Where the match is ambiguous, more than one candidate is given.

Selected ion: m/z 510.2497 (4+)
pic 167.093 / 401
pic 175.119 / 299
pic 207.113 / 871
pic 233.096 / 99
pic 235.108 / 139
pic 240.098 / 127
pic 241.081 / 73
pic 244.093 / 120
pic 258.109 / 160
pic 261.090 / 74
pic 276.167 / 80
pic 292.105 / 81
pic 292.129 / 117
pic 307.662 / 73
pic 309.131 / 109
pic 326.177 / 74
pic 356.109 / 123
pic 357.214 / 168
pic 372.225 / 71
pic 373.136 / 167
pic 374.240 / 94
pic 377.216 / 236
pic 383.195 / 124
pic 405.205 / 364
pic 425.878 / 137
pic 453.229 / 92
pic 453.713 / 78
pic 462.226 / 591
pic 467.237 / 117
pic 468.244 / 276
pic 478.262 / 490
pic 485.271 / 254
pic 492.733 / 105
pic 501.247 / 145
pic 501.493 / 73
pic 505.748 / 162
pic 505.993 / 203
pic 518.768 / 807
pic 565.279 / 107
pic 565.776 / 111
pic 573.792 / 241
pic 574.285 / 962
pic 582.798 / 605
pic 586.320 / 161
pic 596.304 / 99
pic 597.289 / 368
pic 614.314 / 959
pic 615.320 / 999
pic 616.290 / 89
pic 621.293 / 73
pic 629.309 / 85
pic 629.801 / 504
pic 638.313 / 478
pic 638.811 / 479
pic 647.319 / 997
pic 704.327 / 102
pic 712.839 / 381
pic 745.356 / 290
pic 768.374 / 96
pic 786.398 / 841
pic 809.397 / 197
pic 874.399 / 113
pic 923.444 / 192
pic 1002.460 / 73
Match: KLDQEMEQLNH[Carbamidomethyl]HTTTR (90%)
Molecular formula: C83H136N28O30S; Precursor mass error: -0.0 ppm; Bond coverage: 13 of 15; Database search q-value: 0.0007; Protein match: DNA repair protein RAD50 (RAD50, Q92878); Precursor neutral mass: 2036.970 Da; Order taken from the database: K1-D3
Marked peaks: 175.12 = y1 | 233.10 = internal EM-CO | 240.10 = internal QE-H2O | 244.09 = internal DQ | 258.11 = internal QE | 261.09 = internal EM | 276.17 = y2 | 307.66 = b5^2 | 309.13 = internal NH[Carbamidomethyl] | 357.21 = b3 | 373.14 = internal DQE | 377.22 = y3 | 405.21 = y6^2 | 453.71 = y7-NH3^2 | 462.23 = y7^2 | 468.24 = b4-NH3 | 478.26 = y4 | 485.27 = b4 | 505.75 = p-H2O^4 | 505.99 = p-NH3^4 | 518.77 = y8^2 | 573.79 = y9-H2O^2 | 574.29 = y9-NH3^2 | 582.80 = y9^2 | 586.32 = a5 | 596.30 = b5-H2O | 597.29 = b5-NH3 | 614.31 = b5 | 615.32 = y5 | 638.31 = y10-H2O^2 | 638.81 = y10-NH3^2 | 647.32 = y10^2 | 704.33 = y11-NH3^2 | 712.84 = y11^2 | 745.36 = b6 | 809.40 = y6 | 874.40 = b7 | 923.44 = y7 | 1002.46 = b8

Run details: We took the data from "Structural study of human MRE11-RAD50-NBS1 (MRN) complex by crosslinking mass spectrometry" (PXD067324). Organism(s): Homo sapiens. Sample details: material: purified recombinant MRN complex with ATM and DNA; strain: Expi293F (expression host); treatment: BS3 crosslinking with 80 bp dsDNA, ATP and ATM; extract: in-gel trypsin digest. The protease used was trypsin. Run on Orbitrap Exploris 480. Charge deconvolution was applied to those fragments whose charge was readable.